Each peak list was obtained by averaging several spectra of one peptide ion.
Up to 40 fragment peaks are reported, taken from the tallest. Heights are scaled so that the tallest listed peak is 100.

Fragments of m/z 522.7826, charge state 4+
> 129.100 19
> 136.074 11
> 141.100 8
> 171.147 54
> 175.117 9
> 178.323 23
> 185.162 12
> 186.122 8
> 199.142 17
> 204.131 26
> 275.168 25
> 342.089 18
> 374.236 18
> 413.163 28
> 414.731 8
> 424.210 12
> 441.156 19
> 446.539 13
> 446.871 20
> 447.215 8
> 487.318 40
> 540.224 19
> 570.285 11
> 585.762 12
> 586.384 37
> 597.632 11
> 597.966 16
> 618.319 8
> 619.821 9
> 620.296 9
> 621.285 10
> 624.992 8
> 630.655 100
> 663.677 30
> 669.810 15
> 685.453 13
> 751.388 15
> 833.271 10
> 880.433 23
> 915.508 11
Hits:
1) VVVTRPGGEQGKEVIDGYGK, highly likely, 90%
Elemental formula: C91H150N26O30 | Bond coverage: 7 of 19 | Species: Escherichia coli | Residues whose order the peaks leave open: T4-K12, V14-D16, G17-Y18, G19-K20
Fragment ions: 204.131 y2, 424.210 y4, 751.388 y7, 880.433 y8, 597.632 y17+++, 630.655 y18+++, 663.677 y19+++, 199.142 b2, 129.100 y1-H2O, 186.122 y2-H2O, 171.147 a2, 136.074 imm Y, 597.966 y17+++ 13C

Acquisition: Species: Escherichia coli. Peptides were fragmented with HCD.